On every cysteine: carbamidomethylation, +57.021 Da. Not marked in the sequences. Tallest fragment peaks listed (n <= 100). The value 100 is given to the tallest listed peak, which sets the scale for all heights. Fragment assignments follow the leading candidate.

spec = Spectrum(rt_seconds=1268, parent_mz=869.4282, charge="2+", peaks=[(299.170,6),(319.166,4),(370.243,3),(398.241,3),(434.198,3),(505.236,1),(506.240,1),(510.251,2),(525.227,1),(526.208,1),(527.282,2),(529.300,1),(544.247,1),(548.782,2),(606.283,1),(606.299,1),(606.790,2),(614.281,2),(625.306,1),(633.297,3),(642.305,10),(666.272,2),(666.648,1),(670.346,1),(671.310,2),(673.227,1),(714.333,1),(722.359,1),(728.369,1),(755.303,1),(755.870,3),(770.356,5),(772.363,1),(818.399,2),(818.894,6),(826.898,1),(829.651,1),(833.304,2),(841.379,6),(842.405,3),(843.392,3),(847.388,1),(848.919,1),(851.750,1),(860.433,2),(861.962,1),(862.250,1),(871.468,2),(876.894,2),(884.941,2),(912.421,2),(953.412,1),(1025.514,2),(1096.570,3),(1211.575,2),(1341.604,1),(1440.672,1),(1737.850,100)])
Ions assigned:
| m/z | ion |
|---|---|
| 319.166 | y3 +SGR |
| 434.198 | y4 +D |
| 505.236 | y5 +A |
| 633.297 | y6 +Q |
| 770.356 | y7 +H |
| 841.379 | y8 +A |
| 912.421 | y9 +A |
| 1025.514 | y10 +L |
| 1096.570 | y11 +A |
| 548.782 | y11²⁺ |
| 1211.575 | y12 +N[Deamidated] |
| 606.299 | y12²⁺ |
| 755.870 | y15²⁺ +AVE |
| 299.170 | b3 +VQA |
| 398.241 | b4 +V |
| 527.282 | b5 +E |
| 642.305 | b6 +N[Deamidated] |
| 510.251 | b5-NH3 |
| 370.243 | a4 |
| 860.433 | prec-H2O²⁺ |
| 1737.850 | prec |
Top candidate: VQAVEN[Deamidated]ALAAHQADSGR (confidence 99%)
PTMs: deamidation on N6 | Theoretical neutral mass: 1736.8442 Da | Mass error: -1.3 ppm | Intensity explained: 74% | Backbone bonds with an ion: 13 of 16 | Precursor neutral mass: 1736.842 Da | Stretches of unproven order: V1-Q2, S15-R17

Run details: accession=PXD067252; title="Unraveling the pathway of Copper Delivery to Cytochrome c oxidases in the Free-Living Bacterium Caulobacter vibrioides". In terms of species, the sample is from Caulobacter vibrioides NA1000. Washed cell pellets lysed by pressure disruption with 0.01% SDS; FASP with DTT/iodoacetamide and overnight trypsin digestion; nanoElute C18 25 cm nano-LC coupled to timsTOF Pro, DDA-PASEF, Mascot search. Protein digestion was performed with trypsin. Acquisition was done on timsTOF Pro.